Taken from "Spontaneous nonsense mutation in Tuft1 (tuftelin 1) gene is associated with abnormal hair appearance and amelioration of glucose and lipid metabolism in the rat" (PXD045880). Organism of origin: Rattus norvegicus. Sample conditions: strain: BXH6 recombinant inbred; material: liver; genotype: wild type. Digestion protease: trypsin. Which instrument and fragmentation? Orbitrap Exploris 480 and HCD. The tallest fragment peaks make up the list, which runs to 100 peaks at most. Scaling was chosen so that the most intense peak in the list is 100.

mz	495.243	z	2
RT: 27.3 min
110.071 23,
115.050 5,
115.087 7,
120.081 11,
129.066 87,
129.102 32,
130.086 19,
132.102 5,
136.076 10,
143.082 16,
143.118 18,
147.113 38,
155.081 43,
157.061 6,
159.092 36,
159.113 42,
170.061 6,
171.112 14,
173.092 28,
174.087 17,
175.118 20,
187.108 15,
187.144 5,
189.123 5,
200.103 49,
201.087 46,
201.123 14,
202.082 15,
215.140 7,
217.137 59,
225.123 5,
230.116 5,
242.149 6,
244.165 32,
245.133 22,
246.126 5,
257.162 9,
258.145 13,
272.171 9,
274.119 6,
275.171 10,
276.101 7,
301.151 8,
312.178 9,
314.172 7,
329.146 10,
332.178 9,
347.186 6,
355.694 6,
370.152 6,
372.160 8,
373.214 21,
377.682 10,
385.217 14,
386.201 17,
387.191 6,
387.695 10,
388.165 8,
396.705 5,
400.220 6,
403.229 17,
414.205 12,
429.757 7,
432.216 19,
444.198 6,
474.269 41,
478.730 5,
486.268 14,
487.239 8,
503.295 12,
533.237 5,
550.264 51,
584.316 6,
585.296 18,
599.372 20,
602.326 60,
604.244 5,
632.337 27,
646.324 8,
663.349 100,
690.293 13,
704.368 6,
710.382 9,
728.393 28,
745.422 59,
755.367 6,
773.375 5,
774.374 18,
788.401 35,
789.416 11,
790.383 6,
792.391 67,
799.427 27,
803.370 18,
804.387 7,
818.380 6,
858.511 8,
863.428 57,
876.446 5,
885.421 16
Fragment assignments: 175.12: y1; 272.17: y2; 373.21: y3; 474.27: y4; 602.33: y5; 788.40: y6; 202.08: b2; 388.17: b3; 584.32: y5-18; 585.30: y5-17; 370.15: b3-18; 174.09: a2; 159.09: immonium W
Call: NSWQTTPR
Estimated confidence: near certain
Alternative assignments: -
PTMs: none | Calculated monoisotopic mass: 988.4726 Da | Matched intensity: 16% | Bonds covered: 6 of 7 | Protein match: hyaluronoglucosaminidase (Cemip2, A0A0G2JZA7) | Residues: 905-912 | Taxon: Rattus norvegicus